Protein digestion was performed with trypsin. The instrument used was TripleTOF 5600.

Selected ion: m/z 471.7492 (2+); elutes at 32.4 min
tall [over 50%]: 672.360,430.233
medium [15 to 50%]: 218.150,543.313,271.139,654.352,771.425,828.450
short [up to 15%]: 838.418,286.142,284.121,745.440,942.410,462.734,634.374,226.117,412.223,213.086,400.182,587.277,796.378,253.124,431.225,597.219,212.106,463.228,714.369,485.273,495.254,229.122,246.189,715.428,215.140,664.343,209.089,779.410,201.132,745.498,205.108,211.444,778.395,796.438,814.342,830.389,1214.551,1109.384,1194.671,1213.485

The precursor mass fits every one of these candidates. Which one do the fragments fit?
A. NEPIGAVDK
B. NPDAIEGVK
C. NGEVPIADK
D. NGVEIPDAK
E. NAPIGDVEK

D, which is NGVEIPDAK.

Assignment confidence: 0.99
Matched peaks:
internal PD: 213.086
y2: 218.150
b3: 271.139
internal GVE: 286.142
b4: 400.182
y4-H2O: 412.223
y4: 430.233
prec-H2O 2+: 462.734
prec-NH3 2+: 463.228
b5-H2O: 495.254
y5: 543.313
y6-H2O: 654.352
y6: 672.360
y7: 771.425
b8: 796.378
y8: 828.450